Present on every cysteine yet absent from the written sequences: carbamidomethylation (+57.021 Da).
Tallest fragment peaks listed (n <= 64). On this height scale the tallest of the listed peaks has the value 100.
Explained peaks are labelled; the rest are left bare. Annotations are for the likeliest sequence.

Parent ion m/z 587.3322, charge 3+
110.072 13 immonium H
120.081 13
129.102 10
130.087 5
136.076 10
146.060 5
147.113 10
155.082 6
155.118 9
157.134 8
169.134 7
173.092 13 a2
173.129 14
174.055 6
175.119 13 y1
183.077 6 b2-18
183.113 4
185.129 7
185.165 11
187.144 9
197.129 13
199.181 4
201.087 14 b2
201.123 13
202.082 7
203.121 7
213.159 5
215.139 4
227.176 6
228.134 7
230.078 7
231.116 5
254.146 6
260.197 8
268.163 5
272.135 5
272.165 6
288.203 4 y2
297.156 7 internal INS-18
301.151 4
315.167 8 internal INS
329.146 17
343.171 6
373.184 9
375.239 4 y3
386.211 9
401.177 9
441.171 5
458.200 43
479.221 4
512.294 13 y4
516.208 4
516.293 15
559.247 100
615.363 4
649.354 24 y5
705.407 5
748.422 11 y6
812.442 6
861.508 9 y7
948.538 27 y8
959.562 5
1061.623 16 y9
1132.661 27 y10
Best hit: EAINSIALSLVHHSLR [99%]
Error: +0.4 ppm
Bonds covered: 11 of 15
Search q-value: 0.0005
Observed mass: 1758.975 Da
Residues whose order the peaks leave open: E1-A2, I3-I6

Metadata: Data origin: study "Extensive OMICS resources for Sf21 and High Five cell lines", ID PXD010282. The study's record names Spodoptera frugiperda and Trichoplusia ni. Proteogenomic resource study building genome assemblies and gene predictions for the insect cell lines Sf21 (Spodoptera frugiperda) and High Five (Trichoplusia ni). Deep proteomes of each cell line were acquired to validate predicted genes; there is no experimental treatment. The sample: strain: Sf21; material: cells; extract: tryptic peptides, high pH reversed-phase prefractionated; method: MaxQuant Andromeda peak list, HCD FTMS. The sample was digested using trypsin. Fragments with a clear isotope pattern were recalculated as singly charged ions.